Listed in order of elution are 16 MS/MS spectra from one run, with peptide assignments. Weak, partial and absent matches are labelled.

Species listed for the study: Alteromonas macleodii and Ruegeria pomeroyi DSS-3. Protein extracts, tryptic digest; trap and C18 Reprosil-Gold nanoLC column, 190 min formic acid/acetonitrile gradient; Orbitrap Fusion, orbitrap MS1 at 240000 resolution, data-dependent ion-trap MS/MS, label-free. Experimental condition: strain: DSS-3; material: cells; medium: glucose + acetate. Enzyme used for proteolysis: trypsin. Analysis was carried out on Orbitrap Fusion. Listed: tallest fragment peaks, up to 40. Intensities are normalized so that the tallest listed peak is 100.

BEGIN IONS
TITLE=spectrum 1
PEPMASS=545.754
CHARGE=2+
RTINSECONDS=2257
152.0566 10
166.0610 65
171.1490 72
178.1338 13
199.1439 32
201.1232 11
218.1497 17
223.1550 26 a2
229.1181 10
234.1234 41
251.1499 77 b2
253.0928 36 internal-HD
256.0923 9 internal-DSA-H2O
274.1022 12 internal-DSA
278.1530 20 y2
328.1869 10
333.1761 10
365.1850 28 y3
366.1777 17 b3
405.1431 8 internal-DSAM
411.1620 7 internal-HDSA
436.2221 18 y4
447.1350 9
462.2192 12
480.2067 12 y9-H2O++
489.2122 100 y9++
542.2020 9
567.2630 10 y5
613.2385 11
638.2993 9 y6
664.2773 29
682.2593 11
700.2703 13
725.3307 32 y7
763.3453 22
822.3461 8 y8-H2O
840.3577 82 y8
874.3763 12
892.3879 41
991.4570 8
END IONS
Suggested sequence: IHDSAMASMK [99%]
Modified residues: none; Backbone bonds with an ion: 8 of 9; Protein match: Bacterial extracellular solute-binding protein, family 7 (SPO2573, Q5LQB9); Taxon: Ruegeria pomeroyi
Probable co-eluting peptide: VVEVSDEDAK (2+), giving b2 199.1439, y2 218.1497, b3 328.1869, y3 333.1761, y4 462.2192, y6 664.2773, y7 763.3453, y8 892.3879, y9 991.4570

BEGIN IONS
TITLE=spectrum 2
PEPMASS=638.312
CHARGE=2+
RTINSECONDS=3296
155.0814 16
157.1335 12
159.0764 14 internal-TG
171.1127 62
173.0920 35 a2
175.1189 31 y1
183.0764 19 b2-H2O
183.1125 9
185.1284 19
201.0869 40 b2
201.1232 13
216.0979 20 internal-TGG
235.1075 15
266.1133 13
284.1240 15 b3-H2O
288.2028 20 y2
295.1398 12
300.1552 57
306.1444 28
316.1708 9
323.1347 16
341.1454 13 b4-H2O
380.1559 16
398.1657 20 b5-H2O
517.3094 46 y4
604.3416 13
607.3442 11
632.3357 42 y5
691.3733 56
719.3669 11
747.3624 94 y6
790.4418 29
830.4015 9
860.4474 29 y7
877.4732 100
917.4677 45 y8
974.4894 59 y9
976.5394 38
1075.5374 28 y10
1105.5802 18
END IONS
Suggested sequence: EATGGLDDTQLR [99%]
Modified residues: none; Backbone bonds with an ion: 9 of 11; Protein match: Small ribosomal subunit protein bS1 (SPOA0306, Q5LKS3); Taxon: Ruegeria pomeroyi
Probable co-eluting peptide: VAEVSVSTQVTR (2+), giving b2 171.1127, b3 300.1552, y5 604.3416, y6 691.3733, y7 790.4418, y8 877.4732, y9 976.5394, y10 1105.5802

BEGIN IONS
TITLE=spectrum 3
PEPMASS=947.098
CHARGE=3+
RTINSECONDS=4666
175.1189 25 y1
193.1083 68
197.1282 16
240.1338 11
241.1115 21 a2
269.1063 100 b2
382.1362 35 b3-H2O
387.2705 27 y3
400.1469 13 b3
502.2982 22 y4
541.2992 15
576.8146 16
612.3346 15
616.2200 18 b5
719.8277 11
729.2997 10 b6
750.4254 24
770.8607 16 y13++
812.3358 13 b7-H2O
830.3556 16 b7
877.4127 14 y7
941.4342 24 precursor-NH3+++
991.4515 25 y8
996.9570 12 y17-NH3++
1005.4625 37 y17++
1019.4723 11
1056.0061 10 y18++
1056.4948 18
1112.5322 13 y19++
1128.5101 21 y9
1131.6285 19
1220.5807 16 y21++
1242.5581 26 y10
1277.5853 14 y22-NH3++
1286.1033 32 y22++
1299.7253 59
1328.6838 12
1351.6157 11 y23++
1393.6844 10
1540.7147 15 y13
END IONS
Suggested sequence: HMMTDLTPEKDGQINHNMEDDVIR [99%]
Modified residues: none; Backbone bonds with an ion: 14 of 23; Protein match: NAD(P) transhydrogenase subunit alpha (pntA, Q5LPM8); Taxon: Ruegeria pomeroyi

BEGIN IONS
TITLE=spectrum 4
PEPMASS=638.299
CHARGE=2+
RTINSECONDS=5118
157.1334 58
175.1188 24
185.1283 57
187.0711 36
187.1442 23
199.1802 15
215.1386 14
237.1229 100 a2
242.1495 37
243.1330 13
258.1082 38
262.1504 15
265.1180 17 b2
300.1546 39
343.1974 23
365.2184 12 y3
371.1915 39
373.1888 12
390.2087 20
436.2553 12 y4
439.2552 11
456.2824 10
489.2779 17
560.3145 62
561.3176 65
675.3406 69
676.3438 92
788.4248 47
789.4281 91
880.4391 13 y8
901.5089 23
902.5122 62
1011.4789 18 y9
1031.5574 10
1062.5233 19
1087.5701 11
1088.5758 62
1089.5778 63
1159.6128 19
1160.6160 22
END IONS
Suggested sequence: TYMDDTIAFAK [90%]
Modified residues: none; Backbone bonds with an ion: 4 of 10; Protein match: DNA polymerase I (polA, Q5LLS7); Taxon: Ruegeria pomeroyi

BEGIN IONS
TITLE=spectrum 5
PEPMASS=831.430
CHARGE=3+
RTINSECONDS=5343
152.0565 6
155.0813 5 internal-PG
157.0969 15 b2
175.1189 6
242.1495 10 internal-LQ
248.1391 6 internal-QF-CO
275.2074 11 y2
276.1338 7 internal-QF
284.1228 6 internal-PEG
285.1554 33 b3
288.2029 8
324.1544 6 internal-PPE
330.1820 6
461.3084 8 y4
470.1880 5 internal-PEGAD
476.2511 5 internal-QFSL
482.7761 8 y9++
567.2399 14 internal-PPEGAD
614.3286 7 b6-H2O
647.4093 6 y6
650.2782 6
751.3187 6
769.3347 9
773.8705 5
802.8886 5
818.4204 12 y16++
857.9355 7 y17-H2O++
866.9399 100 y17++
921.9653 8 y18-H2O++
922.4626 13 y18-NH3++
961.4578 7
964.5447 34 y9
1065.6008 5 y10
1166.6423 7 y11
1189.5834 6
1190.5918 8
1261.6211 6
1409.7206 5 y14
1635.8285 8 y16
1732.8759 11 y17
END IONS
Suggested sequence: GVQFSLQPPEGADTTPGYSVSVKK [90%]
Modified residues: none; Backbone bonds with an ion: 11 of 23; Protein match: Uncharacterized protein (SPO3652, Q5LMB1); Taxon: Ruegeria pomeroyi

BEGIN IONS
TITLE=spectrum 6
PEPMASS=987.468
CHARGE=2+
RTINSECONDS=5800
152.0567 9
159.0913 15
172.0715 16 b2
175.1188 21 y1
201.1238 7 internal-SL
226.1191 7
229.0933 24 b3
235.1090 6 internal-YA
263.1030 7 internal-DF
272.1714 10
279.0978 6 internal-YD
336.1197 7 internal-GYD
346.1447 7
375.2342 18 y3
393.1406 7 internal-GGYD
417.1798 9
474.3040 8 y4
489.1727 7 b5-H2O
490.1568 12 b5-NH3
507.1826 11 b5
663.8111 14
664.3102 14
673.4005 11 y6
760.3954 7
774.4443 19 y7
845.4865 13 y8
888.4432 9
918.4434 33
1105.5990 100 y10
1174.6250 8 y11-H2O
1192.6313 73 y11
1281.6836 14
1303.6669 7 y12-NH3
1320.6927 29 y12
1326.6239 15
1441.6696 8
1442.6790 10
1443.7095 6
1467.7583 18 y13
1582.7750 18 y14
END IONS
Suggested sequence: NGGYDFQSPYATAQVSLR [99%]
Modified residues: none; Backbone bonds with an ion: 13 of 17; Protein match: Lipoprotein (SPO0346a, V5UYD5); Taxon: Ruegeria pomeroyi

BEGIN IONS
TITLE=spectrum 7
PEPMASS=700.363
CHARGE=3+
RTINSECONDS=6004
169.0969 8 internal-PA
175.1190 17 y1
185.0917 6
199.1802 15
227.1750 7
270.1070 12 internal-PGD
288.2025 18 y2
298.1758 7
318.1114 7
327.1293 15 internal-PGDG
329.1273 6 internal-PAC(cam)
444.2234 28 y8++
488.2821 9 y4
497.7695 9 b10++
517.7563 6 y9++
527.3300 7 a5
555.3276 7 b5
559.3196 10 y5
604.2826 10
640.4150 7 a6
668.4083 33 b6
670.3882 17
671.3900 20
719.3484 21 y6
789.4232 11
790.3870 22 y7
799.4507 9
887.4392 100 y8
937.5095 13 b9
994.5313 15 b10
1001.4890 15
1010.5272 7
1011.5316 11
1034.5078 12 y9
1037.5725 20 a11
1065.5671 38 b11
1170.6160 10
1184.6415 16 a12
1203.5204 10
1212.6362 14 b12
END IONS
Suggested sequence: ADRLVLPGDGAFPAC(cam)AAELR [99%]
Modified residues: carbamidomethylation on C15; Backbone bonds with an ion: 12 of 19; Protein match: Imidazole glycerol phosphate synthase subunit HisH (hisH, Q5LU93); Taxon: Ruegeria pomeroyi

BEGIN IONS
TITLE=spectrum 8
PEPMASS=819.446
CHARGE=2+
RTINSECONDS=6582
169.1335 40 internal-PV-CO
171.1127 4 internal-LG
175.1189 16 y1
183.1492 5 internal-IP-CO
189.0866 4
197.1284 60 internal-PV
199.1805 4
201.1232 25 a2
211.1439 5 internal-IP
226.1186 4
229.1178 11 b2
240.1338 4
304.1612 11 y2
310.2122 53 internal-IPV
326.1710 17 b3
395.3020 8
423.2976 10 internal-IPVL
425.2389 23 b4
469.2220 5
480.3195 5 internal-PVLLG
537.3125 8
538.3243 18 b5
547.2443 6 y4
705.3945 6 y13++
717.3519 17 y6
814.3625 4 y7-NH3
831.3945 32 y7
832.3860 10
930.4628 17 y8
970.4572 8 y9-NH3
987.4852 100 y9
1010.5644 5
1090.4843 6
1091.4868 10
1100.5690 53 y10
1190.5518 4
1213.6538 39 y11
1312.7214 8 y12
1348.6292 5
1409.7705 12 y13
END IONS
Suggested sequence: DIPVLLGVNGLNEER [99%]
Modified residues: none; Backbone bonds with an ion: 11 of 14; Protein match: 3-dehydroquinate dehydratase (SPO1135, Q5LUB9); Taxon: Ruegeria pomeroyi

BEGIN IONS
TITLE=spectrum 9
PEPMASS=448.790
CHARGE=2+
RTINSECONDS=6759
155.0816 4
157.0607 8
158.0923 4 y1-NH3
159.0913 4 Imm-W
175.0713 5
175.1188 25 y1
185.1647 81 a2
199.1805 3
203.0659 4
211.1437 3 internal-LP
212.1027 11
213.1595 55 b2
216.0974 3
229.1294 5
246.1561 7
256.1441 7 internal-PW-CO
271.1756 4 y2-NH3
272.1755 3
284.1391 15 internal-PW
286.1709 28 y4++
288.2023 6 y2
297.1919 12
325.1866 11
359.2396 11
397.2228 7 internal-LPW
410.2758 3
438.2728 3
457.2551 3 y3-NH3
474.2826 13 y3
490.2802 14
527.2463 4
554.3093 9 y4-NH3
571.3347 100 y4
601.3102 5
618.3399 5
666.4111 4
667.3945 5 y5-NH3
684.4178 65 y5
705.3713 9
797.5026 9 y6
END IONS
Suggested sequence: VILPWLR [99%]
Modified residues: none; Backbone bonds with an ion: 6 of 6; Protein match: Hydrolase, alpha/beta fold family (SPO1499, Q5LTB5); Taxon: Ruegeria pomeroyi
Probable co-eluting peptide: SDPGGLLSQMLAR (3+), giving b2 203.0659, y2 246.1561, y3 359.2396, y4 490.2802, b6 527.2463, y5 618.3399, y6 705.3713

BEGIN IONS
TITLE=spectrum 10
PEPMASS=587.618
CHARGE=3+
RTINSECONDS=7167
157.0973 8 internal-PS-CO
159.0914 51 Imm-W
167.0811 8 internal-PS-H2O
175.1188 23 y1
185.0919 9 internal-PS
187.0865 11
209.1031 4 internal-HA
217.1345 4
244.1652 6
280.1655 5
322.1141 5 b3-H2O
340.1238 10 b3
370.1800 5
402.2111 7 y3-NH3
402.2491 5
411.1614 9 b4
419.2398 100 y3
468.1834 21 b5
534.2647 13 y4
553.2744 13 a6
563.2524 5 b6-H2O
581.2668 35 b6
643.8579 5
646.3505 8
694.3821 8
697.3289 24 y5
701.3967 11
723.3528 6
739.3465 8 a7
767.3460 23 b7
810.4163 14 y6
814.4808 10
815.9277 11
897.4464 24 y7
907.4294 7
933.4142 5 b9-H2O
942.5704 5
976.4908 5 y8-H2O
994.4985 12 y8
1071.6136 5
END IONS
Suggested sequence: SDHAGLWPSLYDPFR [99%]
Modified residues: none; Backbone bonds with an ion: 11 of 14

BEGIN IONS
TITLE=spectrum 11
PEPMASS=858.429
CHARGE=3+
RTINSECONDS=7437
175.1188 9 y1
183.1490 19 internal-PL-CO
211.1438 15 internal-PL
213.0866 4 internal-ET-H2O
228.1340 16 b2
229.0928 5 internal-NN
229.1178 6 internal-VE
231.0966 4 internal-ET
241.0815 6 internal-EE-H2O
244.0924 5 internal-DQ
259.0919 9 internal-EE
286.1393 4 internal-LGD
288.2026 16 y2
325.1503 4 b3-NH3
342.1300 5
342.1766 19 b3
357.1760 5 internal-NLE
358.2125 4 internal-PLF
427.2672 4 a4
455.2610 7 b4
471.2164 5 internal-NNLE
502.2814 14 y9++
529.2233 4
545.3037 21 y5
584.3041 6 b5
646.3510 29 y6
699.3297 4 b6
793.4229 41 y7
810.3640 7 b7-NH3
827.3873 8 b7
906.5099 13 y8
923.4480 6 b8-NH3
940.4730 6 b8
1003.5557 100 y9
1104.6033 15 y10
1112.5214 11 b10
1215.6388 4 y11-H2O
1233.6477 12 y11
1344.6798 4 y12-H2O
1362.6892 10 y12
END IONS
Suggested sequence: INNLEDQLGDVEETPLFTGAELR [99%]
Modified residues: none; Backbone bonds with an ion: 18 of 22; Protein match: Glutamate synthase [NADPH] large chain (gltB, Q5LLZ6); Taxon: Ruegeria pomeroyi

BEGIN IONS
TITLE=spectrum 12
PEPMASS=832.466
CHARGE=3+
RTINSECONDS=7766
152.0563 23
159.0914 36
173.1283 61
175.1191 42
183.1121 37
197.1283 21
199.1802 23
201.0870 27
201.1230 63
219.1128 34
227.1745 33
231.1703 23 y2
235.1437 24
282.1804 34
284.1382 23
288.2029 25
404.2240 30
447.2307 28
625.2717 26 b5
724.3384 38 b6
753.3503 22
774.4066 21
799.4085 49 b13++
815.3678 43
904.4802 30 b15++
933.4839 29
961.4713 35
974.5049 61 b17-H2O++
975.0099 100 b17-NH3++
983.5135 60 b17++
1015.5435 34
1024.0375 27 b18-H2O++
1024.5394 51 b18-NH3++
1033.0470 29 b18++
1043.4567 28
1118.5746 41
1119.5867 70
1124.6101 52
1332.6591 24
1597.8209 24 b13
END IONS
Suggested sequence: MLNEHVIDLYNRVPLGTVVTVL [90%]
Modified residues: none; Backbone bonds with an ion: 7 of 21; Protein match: ErfK/YbiS/YcfS/YnhG family protein/Tat domain protein (SPO0438, Q5LWA4); Taxon: Ruegeria pomeroyi

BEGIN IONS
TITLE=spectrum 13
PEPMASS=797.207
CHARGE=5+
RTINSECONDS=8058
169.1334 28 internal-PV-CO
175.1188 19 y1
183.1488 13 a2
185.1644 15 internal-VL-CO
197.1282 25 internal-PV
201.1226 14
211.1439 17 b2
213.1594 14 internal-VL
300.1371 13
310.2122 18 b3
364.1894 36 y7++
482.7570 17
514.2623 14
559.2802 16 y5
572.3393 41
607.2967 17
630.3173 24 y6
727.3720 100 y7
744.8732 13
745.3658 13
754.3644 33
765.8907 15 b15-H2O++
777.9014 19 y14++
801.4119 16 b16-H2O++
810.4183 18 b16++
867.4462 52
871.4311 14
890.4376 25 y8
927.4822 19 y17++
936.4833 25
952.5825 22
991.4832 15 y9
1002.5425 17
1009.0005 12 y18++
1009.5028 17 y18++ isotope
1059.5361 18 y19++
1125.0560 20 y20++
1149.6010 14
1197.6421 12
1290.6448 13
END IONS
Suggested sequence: IPVLVDGDHVITDSSAIMTYLADKHGQLTYPAGTPER as its M+1 isotope [90%]
Modified residues: none; Backbone bonds with an ion: 14 of 36

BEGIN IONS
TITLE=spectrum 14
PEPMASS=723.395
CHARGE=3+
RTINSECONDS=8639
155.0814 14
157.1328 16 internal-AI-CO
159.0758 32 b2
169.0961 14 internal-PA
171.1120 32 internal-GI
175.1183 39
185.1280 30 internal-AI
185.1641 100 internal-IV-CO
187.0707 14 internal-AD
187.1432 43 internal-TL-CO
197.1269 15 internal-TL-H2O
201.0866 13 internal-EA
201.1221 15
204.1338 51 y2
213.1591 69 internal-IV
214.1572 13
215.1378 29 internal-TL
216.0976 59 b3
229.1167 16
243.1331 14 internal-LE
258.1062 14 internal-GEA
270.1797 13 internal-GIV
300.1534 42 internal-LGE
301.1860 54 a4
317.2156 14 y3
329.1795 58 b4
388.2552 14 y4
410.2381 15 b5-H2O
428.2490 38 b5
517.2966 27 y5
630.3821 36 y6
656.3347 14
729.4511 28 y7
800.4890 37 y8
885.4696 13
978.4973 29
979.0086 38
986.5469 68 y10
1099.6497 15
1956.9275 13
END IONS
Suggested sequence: SAGIVVADSPATLGEAVLEAIGK [99%]
Modified residues: none; Backbone bonds with an ion: 12 of 22; Protein match: Succinate--CoA ligase [ADP-forming] subunit alpha (sucD, Q5LXC5); Taxon: Ruegeria pomeroyi

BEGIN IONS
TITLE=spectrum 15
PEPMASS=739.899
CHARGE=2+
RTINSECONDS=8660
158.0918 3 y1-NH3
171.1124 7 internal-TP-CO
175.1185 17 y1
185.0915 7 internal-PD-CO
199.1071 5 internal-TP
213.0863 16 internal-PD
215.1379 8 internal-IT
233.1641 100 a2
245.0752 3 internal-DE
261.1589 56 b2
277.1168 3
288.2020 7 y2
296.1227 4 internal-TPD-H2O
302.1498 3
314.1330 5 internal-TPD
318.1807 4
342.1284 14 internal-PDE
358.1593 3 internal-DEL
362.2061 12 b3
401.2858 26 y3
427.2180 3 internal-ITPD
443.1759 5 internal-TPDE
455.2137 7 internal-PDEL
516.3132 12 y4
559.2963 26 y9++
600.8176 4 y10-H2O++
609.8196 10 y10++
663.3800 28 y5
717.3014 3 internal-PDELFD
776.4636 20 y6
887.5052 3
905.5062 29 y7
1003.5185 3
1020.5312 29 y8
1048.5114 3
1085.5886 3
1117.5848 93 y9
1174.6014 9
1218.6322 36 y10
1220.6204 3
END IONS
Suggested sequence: FITPDELFDLLR [99%]
Modified residues: none; Backbone bonds with an ion: 10 of 11; Protein match: Ubiquinone biosynthesis O-methyltransferase (ubiG, Q5LWM6); Taxon: Ruegeria pomeroyi

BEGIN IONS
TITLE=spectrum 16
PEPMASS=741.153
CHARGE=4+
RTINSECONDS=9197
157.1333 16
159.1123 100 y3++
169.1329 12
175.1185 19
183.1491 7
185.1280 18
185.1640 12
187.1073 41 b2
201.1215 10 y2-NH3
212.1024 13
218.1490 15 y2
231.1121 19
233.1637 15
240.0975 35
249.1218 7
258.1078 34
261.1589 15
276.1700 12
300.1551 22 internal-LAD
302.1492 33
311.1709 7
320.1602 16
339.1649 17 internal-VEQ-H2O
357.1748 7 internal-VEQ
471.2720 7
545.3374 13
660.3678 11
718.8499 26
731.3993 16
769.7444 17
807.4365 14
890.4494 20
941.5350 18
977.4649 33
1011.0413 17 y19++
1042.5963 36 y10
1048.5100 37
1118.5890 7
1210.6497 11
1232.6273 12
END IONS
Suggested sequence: SVEQVLADVGGKQFGEFKPMLAELAVAK [60%]